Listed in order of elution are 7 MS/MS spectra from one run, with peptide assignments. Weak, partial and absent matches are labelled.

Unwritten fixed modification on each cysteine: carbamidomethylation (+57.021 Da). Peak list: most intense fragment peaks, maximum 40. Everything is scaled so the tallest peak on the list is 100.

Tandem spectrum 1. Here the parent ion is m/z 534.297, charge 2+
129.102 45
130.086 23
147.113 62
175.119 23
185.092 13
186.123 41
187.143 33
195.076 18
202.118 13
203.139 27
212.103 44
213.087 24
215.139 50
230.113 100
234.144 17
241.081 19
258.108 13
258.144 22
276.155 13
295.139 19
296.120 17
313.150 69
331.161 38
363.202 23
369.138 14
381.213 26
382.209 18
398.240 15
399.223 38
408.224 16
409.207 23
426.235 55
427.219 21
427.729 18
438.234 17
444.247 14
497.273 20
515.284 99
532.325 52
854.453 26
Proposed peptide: KKMEIYQK
Certainty: about even
Assignments: y1 (147.113) | y1-H2O (129.102) | y1-NH3 (130.086) | y2-NH3 (258.144) | y3 (438.234)

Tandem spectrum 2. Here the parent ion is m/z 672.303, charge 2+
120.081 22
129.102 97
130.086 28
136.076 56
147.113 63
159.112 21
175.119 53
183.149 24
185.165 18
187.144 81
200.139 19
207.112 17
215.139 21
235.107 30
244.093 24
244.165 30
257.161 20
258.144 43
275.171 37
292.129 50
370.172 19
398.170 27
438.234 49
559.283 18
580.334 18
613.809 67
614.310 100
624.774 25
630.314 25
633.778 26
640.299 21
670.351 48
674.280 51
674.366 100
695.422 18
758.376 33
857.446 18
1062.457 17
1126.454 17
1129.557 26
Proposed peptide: DDTHYFVM(+15.99)TAK
Certainty: about even
Assignments: y1-H2O (129.102) | y1 (147.113) | Imm-Y (136.076) | y1-NH3 (130.086) | Imm-F (120.081) | precursor-CH4SO^2 (640.299) | y2-H2O (200.139) | b9-CH4SO (1062.457) | b9 (1126.454)

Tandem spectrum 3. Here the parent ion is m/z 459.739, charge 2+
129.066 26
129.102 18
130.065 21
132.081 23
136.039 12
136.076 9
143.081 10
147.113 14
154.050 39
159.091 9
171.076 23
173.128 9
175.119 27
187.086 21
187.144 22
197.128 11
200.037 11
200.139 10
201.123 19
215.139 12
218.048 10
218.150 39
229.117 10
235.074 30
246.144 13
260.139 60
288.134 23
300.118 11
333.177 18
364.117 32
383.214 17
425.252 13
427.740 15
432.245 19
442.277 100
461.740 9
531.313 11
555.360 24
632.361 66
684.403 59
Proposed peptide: SM(+15.99)EIPGLR
Certainty: almost certain
Elemental formula: C38H67N11O13S | Protein: Tenascin (TNC, P24821) | Residues: 1310-1317 | Taxon: Homo sapiens
Assignments: y4 (442.277) | y6 (684.403) | b3 (364.117) | b2 (235.074) | y1 (175.119) | y5 (555.360) | b2-CH4SO (171.076) | precursor-CH4SO^2 (427.740) | y4-NH3 (425.252) | b3-CH4SO (300.118)

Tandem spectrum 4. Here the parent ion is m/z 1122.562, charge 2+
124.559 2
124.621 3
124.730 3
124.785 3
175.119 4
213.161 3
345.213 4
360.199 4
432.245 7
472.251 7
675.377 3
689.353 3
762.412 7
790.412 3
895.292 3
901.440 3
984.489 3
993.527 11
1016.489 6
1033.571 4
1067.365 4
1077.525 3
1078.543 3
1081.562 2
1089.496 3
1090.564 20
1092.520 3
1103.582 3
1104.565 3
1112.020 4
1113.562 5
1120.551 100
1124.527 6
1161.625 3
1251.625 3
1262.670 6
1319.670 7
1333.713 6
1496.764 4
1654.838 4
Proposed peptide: LVTEM(+15.99)GTYATQSALSSSRPTK
Certainty: almost certain
Elemental formula: C94H158N26O35S | Protein: Coatomer subunit beta (COPB1, P53618) | Residues: 514-534 | Taxon: Homo sapiens
Assignments: precursor-CH4SO^2 (1090.564) | y7 (762.412) | y12 (1262.670) | y19^2 (1016.489) | y13 (1333.713) | precursor-H2O^2 (1113.562) | y16 (1654.838) | y10 (1033.571) | y3 (345.213) | y14 (1496.764) | y17^2 (901.440) | y6 (675.377) | y19-CH4SO^2 (984.489) | y11 (1161.625) | y15-H2O^2 (790.412) | b2 (213.161)

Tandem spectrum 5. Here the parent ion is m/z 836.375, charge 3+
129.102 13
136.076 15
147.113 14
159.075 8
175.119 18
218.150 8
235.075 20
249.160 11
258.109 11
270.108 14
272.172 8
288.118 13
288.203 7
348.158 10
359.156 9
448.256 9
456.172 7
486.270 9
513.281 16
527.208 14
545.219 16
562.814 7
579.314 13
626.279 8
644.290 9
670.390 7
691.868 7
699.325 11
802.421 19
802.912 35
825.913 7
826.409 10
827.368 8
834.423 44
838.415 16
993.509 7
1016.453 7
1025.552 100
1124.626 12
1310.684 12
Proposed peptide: M(+15.99)SLQTDEDEHSIEM(+15.99)HLPYTAK
Certainty: highly likely
Elemental formula: C105H163N27O40S2 | Protein: Protein MEMO1 (MEMO1, Q9Y316) | Residues: 122-142 | Taxon: Homo sapiens
Assignments: b2 (235.075) | Imm-Y (136.076) | y1 (147.113) | y1-H2O (129.102) | y5 (579.314) | b3 (348.158) | y2 (218.150) | y17^2 (1016.453)

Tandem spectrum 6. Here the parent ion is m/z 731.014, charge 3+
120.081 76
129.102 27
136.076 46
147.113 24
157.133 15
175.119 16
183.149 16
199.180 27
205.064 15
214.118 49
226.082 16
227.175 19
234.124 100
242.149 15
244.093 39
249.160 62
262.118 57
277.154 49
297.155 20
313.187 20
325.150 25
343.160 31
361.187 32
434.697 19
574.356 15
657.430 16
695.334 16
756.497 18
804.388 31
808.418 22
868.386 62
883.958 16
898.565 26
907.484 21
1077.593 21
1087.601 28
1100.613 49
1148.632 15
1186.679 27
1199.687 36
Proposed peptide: ENVIFFQQGM(+15.99)LPAM(+15.99)SFDGK
Certainty: about even
Assignments: Imm-F (120.081) | y8 (868.386) | b2 (244.093) | b3 (343.160) | y8-CH4SO (804.388) | y1-H2O (129.102) | b3-H2O (325.150) | y1 (147.113) | y8^2 (434.697) | b2-H2O (226.082)

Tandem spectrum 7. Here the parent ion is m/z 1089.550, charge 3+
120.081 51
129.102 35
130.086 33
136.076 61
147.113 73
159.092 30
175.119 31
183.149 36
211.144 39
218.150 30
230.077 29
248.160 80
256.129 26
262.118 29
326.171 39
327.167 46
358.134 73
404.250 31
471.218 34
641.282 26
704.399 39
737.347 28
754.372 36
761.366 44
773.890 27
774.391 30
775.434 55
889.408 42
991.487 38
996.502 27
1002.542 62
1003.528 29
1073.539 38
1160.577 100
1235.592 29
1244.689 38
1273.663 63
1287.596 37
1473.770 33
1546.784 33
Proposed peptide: DNQLTSLPLDFGTWTSM(+15.99)VELNLATNQLTK
Certainty: highly likely
Elemental formula: C143H228N36O49S | Protein: Leucine-rich repeat protein SHOC-2 (SHOC2, Q9UQ13) | Residues: 388-416 | Taxon: Homo sapiens
Assignments: y2 (248.160) | y1 (147.113) | b3 (358.134) | y9 (1002.542) | y7 (775.434) | Imm-F (120.081) | int(LP) (211.144) | y6 (704.399) | int(PLD) (326.171) | y11 (1244.689) | int(LP-CO) (183.149) | b7-H2O (754.372) | y1-H2O (129.102) | b4 (471.218) | y1-NH3 (130.086) | y13-NH3 (1473.770) | Imm-W (159.092) | b2 (230.077) | b6-H2O (641.282)

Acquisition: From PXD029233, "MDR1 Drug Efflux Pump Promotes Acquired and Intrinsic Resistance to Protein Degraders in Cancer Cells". Derived from Homo sapiens. The study asks how cancer cells acquire resistance to PROTAC protein degraders. Total proteomes of degrader-resistant cancer cell lines, such as MZ1-resistant SUM159 cells, were compared with parental cells to identify resistance mechanisms, which pointed to the drug efflux pump MDR1. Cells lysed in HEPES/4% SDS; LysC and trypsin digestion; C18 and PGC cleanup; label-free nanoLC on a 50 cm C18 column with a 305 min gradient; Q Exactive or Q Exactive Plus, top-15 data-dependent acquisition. Recorded for this sample: strain: SUM159; material: cancer cells; resistance: MZ1-resistant; extract: total proteome. Proteins were digested with trypsin. Fragmented using HCD.